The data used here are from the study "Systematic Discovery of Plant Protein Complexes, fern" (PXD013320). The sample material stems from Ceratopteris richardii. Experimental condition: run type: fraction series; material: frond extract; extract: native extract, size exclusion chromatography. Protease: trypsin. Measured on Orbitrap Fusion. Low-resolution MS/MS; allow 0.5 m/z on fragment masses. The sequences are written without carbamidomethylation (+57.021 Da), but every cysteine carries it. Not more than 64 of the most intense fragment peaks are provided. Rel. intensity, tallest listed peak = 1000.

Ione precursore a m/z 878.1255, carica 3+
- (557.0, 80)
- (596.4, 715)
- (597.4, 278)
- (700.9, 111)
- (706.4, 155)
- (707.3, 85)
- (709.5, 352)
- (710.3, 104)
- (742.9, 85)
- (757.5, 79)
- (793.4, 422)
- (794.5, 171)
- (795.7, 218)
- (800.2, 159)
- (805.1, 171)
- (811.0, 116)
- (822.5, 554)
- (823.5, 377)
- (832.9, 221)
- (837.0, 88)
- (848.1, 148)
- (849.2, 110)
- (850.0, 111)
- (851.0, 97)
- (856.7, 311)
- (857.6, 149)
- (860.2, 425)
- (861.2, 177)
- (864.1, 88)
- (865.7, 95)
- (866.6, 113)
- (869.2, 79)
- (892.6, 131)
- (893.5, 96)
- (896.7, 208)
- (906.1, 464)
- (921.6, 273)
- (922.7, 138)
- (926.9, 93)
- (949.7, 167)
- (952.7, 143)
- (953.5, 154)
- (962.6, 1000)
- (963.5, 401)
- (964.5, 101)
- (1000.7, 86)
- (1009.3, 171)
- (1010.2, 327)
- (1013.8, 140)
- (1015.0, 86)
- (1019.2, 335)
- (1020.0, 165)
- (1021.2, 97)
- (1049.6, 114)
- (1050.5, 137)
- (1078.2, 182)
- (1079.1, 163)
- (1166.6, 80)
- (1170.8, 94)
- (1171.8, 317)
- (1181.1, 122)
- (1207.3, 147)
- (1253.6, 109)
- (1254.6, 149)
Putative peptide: GYAGEEQLAEALTGADLVIIPAGVPR, carrying a sodium ion in place of a proton (+21.982 Da) at an undetermined site (prob. 90%)
Source protein: Malate dehydrogenase (KP509_16G039200, A0A8T2SYX5)
Species: Ceratopteris richardii
Explained peaks: 596.4 [y6]; 597.4 [y6 iso1]; 700.9 [y14++]; 709.5 [y7]; 710.3 [y7 iso1]; 757.5 [y15++]; 793.4 [y16++]; 800.2 [b16++]; 822.5 [y8]; 823.5 [y8 iso1]; 856.7 [b17++]; 906.1 [b18++]; 921.6 [y9]; 922.7 [y9 iso1]; 949.7 [y19++]; 962.6 [b19++]; 1010.2 [b20-H2O++]; 1013.8 [y20++]; 1019.2 [b20++]; 1078.2 [y21++]; 1171.8 [y11]; 1181.1 [b24++]